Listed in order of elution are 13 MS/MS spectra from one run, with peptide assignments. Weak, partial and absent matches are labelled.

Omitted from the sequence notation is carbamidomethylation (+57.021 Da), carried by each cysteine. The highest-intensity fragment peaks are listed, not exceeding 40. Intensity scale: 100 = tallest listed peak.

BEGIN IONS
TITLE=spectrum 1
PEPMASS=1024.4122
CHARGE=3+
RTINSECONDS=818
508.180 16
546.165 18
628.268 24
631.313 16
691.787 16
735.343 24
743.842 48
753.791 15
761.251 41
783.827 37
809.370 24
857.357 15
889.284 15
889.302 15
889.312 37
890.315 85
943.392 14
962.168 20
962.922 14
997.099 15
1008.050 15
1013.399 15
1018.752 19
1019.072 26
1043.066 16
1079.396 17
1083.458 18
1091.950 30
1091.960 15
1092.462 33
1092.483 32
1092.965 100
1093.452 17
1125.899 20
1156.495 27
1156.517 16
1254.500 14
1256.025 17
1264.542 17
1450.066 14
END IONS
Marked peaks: 735.343 y8; 783.827 y15 2+; 1091.960 y20 2+; 546.165 b4; 761.251 b6 +SQ; 889.312 b7 +Q; 1083.458 y20-NH3 2+; 1018.752 p-NH3 3+; 1092.462 y20 2+ iso1
Candidate peptides:
1) QSSY(+79.97)SQQPYNNQGQQQNM(+15.99)ESSGSQGGR	about even, 60%

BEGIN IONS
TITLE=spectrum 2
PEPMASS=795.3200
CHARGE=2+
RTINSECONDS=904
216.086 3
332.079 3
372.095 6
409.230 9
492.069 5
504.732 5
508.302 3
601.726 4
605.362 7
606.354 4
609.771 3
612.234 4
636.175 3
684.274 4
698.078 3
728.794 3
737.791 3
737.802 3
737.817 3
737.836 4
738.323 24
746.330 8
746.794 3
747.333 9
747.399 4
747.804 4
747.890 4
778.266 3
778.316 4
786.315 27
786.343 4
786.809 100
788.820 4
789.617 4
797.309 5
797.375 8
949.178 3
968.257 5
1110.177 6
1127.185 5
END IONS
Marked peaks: 409.230 y3 +PHR; 508.302 y4 +V; 605.362 y5 +P; 609.771 y10 2+; 372.095 b2 +QY(+79.97); 968.257 b7-NH3; 746.330 p-H3PO4 2+; 786.315 p-H2O 2+; 786.809 p-NH3 2+
Candidate peptides:
1) QY(+79.97)PDS(+79.97)PHPVPHR	highly likely, 90%
Mods: phosphorylation on Y2 and phosphorylation on S5

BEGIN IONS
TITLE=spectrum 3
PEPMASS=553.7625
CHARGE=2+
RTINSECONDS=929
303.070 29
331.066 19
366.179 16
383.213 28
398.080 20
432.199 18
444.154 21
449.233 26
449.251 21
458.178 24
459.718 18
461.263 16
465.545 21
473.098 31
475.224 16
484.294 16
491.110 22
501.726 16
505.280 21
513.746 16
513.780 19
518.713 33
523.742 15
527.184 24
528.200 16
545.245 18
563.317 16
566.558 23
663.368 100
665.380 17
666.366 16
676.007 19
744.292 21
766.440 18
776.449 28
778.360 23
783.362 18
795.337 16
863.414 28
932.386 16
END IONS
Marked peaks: 449.233 y3 +HHR; 663.368 y5 +TI; 776.449 y6 +L; 331.066 b2 +SY(+79.97); 444.154 b3 +L; 795.337 b6 +TIH; 932.386 b7 +H; 432.199 y3-NH3; 501.726 y7-NH3 2+; 527.184 b4-H2O; 303.070 a2; 545.245 p-NH3 2+
Candidate peptides:
1) SY(+79.97)LTIHHR	highly likely, 95%
Mods: phosphorylation on Y2

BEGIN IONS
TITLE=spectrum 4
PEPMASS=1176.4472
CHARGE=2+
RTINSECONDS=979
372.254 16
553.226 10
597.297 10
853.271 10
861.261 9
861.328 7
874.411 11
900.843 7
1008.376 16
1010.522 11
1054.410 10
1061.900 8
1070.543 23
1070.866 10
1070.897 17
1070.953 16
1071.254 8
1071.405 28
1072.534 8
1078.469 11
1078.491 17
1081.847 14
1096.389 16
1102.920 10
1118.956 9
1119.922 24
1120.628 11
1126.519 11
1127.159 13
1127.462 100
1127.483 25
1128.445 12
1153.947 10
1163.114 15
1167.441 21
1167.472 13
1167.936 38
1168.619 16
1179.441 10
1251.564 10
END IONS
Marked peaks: 372.254 y3 +PKK; 874.411 y7; 1070.543 y9 +PV; 1251.564 y10 +T(+79.97); 1070.897 y17 2+; 553.226 b5; 1061.900 y17-H2O 2+; 853.271 b14-NH3 2+; 1054.410 b18-H3PO4 2+; 1127.462 p-H3PO4 2+; 1167.441 p-H2O 2+; 1167.936 p-NH3 2+; 1071.405 y17 2+ iso1
Candidate peptides:
1) NPEPDS(+79.97)DEHT(+79.97)PVEDEEPKK	highly likely, 90%
Mods: phosphorylation on S6 and phosphorylation on T10

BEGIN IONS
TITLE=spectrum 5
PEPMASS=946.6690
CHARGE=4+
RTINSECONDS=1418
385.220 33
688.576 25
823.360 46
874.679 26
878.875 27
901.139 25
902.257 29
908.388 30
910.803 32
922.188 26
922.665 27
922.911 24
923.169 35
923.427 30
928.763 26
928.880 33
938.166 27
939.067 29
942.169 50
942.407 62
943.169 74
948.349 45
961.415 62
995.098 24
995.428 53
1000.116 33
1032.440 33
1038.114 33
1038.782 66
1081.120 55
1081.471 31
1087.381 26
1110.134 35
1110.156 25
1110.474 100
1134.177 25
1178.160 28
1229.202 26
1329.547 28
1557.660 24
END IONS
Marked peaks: 1081.471 y9; 823.360 y14 2+; 995.098 y27 3+; 1038.114 y28 3+ +E; 1081.120 y29 3+ +E; 1110.134 y30 3+ +S; 942.407 b18 2+; 922.188 p-H3PO4 4+; 942.169 p-H2O 4+; 995.428 y27 3+ iso1; 1110.474 y30 3+ iso1
Candidate peptides:
1) VGVEASEET(+79.97)PQTSSSSARPGTPSDHQSQEASQFER	less likely, 20%
2) VGVEAS(+79.97)EETPQTSSSSARPGTPSDHQSQEASQFER	less likely, 10%
3) VGVEASEETPQTSSSSARPGT(+79.97)PSDHQSQEASQFER	less likely, 5%
The doubt is over which residue is modified.

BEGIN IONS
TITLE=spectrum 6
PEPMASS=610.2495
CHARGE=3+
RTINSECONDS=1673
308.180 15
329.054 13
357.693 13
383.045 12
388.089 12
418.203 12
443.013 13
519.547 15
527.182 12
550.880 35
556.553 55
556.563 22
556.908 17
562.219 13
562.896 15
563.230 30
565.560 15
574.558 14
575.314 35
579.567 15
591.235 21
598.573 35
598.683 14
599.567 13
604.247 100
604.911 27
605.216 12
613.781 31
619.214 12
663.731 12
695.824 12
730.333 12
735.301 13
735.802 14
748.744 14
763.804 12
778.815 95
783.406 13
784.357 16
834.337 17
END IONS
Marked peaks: 575.314 y5; 783.406 y7 +AH; 613.781 y10 2+ +Y(+79.97)TV; 735.301 y11 2+ +Y(+79.97); 778.815 y12 2+ +S; 519.547 y12 3+; 834.337 y13-NH3 2+; 619.214 b10-NH3 2+; 604.247 p-H2O 3+; 735.802 y11 2+ iso1
Candidate peptides:
1) GSQSY(+79.97)Y(+79.97)TVAHAISER	highly likely, 85%
Mods: phosphorylation on Y5 and phosphorylation on Y6

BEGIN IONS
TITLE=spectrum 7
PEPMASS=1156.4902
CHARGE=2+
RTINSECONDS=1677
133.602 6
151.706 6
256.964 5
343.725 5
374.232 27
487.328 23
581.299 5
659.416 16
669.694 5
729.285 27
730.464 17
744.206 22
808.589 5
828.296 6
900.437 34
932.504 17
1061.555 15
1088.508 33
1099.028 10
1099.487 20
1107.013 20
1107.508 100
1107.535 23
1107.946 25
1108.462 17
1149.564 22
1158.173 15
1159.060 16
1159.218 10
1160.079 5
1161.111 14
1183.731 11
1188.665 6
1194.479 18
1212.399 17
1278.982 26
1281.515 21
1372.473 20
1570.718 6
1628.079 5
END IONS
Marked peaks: 487.328 y4; 659.416 y6 +AT; 730.464 y7 +A; 932.504 y9 +SD; 1061.555 y10 +E; 729.285 b7; 1107.508 p-H3PO4 2+
Candidate peptides:
1) T(+79.97)GSTSSKEDDYESDAATIVQK	less likely, 30%
2) TGSTSSKEDDY(+79.97)ESDAATIVQK	less likely, 15%
3) TGSTSS(+79.97)KEDDYESDAATIVQK	less likely, 15%
4) TGSTS(+79.97)SKEDDYESDAATIVQK	less likely, 10%
The doubt is over which residue is modified.

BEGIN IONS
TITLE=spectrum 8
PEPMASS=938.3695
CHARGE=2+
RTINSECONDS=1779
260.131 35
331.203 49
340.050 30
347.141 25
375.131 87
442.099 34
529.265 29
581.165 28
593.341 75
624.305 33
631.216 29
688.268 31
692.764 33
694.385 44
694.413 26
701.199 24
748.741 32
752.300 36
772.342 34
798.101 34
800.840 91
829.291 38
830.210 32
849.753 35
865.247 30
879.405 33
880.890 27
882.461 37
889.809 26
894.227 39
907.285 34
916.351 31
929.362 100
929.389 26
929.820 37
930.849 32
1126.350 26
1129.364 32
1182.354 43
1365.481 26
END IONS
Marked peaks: 331.203 y3 +GVR; 593.341 y5 +YV; 694.385 y6 +T; 882.461 y8 +ST; 800.840 y13 2+; 375.131 b3 +CDV; 1182.354 b9; 347.141 a3; 929.362 p-H2O 2+
Candidate peptides:
1) CDVCDYT(+79.97)STTYVGVR	more likely than not, 75%
2) CDVCDY(+79.97)TSTTYVGVR	less likely, 10%
The doubt is over which residue is modified.

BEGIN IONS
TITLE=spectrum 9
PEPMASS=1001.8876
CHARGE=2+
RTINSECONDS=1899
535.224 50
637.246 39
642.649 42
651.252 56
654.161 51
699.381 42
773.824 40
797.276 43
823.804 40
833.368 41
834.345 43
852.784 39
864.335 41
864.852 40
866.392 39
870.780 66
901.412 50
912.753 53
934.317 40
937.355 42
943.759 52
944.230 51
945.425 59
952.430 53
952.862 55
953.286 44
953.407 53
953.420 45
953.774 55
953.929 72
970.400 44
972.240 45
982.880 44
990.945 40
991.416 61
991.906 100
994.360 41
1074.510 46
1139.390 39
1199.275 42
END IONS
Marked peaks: 535.224 y4; 1074.510 y9; 864.335 y14 2+; 1139.390 b9
Candidate peptides:
1) M(+15.99)QPDCS(+79.97)NPLTLDECAR	more likely than not, 65%
2) M(+15.99)QPDCSNPLT(+79.97)LDECAR	less likely, 20%
The doubt is over which residue is modified.

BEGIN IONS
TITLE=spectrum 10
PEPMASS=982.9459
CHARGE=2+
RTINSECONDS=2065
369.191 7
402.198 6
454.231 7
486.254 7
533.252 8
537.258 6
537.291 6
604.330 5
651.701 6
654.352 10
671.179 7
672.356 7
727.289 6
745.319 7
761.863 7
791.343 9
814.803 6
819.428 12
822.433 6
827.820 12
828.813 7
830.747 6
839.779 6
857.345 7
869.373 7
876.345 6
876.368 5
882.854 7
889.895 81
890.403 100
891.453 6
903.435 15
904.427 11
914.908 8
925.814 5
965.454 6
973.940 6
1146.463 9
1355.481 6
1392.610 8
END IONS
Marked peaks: 604.330 y6; 903.435 y9 +PSD; 1146.463 y10 +Y(+79.97); 1392.610 y12 +VF; 889.895 y16 2+; 672.356 b7; 819.428 b8 +F; 454.231 b5-H2O; 654.352 b7-H2O; 973.940 p-H2O 2+; 486.254 PTSTV internal; 890.403 y16 2+ iso1
Candidate peptides:
1) SVPTSTVFY(+79.97)PSDGVATEK	highly likely, 90%
Mods: phosphorylation on Y9

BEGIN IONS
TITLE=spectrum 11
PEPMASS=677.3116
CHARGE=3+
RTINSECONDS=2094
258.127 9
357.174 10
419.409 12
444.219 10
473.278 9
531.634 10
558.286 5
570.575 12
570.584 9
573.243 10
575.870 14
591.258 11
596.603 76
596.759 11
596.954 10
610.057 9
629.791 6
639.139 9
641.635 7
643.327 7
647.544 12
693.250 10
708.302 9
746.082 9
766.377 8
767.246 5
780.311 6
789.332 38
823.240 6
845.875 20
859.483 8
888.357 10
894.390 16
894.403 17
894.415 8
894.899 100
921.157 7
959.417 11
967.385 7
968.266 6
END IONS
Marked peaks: 643.327 y5; 789.332 y11 2+; 845.875 y12 2+ +L; 894.403 y13 2+ +P; 596.603 y13 3+
Candidate peptides:
1) LEPLYNRY(+79.97)EEPNAWR	about even, 60%
2) LEPLY(+79.97)NRYEEPNAWR	less likely, 30%
The doubt is over which residue is modified.

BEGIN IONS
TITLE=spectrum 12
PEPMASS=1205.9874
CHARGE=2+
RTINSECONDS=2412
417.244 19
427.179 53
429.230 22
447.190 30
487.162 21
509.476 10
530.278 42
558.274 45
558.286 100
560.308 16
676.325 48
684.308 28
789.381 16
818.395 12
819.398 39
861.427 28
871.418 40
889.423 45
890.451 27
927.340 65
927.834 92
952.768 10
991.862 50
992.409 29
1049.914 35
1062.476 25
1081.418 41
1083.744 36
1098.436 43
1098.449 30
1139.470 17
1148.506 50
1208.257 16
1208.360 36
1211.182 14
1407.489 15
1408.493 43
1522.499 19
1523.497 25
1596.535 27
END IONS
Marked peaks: 417.244 y3 +IER; 1407.489 y9; 1522.499 y10 +D; 927.340 y13 2+ +PYA; 991.862 y14 2+ +E; 429.230 b4; 558.274 b5 +E; 818.395 b7 +PY; 889.423 b8 +A; 1139.470 y17-H2O 2+; 871.418 b8-H2O; 530.278 a5; 861.427 a8; 927.834 y13 2+ iso1; 1523.497 y10 iso1
Candidate peptides:
1) DTVLEPYADPY(+79.97)Y(+79.97)DYEIER	about even, 45%
2) DTVLEPYADPYY(+79.97)DY(+79.97)EIER	less likely, 25%
3) DTVLEPYADPY(+79.97)YDY(+79.97)EIER	less likely, 15%
The doubt is over which residue is modified.

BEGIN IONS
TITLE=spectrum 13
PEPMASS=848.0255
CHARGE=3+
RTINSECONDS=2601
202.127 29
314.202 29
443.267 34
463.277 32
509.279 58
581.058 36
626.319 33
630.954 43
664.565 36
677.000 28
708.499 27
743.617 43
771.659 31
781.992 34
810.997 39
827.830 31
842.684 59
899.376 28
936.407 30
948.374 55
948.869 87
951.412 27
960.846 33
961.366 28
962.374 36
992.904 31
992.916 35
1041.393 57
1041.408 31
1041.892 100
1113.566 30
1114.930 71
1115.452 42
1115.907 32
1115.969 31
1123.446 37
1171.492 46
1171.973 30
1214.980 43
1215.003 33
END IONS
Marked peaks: 509.279 y4; 948.374 y15 2+; 1041.393 y17 2+ +DA; 1114.930 y18 2+ +F; 743.617 y18 3+; 1171.492 y19 2+ +I; 1214.980 y20 2+ +S; 314.202 b3 +LSI; 899.376 y15-H3PO4 2+; 443.267 b4-H2O; 948.869 y15 2+ iso1; 1041.892 y17 2+ iso1
Candidate peptides:
1) LSIFDANESGFES(+79.97)Y(+79.97)EALPQHK	about even, 60%
2) LSIFDANES(+79.97)GFESY(+79.97)EALPQHK	less likely, 15%
3) LSIFDANES(+79.97)GFES(+79.97)YEALPQHK	less likely, 10%
The doubt is over which residue is modified.

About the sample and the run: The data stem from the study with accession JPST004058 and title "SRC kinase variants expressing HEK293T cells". Sampled organism(s): Homo sapiens. Experimental condition: strain: HEK293T; material: cell lysate; extract: TiO2 phosphopeptide enrichment. Proteolysis was carried out with trypsin.